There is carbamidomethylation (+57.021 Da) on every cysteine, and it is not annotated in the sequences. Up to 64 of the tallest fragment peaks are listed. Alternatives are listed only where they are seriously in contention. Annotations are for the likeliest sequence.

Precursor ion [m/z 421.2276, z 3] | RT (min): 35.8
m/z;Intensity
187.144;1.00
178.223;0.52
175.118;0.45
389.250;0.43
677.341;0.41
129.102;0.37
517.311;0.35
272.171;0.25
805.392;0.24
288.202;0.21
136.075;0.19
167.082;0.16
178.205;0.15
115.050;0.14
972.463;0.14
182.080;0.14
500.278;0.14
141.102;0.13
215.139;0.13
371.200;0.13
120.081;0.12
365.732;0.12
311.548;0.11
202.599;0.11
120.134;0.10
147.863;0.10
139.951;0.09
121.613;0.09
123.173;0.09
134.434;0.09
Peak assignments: 175.118 y1 | 187.144 a2 | 215.139 b2 | 288.202 y2 | 389.250 y3 | 500.278 y4-NH3 | 517.311 y4 | 677.341 y5 | 805.392 y6
Peptide matches: {"TLK[GG]QCQTLR": "confident"}
Mods: a diglycine remnant of ubiquitin on K3 | Formula: C51H92N18O17S | Monoisotopic mass: 1260.6609 Da | Mass error: +0.1 ppm | Explained intensity: 50% | Bond coverage: 7 of 8 | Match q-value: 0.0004 | Protein match: Lysine-specific demethylase 6A (KDM6A, O15550) | Location: 1299-1307 | Organism: Homo sapiens | Stretches of unproven order: T1-L2

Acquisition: The sample material stems from Homo sapiens. Recorded for this sample: strain: HEK293T; material: cells; genotype: mysterin RING finger mutant (H4014N) overexpression; extract: K-ε-GG ubiquitin remnant peptide enrichment. The proteins underwent trypsin digestion. Peptides were fragmented with HCD and the spectra were recorded on Orbitrap Fusion Lumos.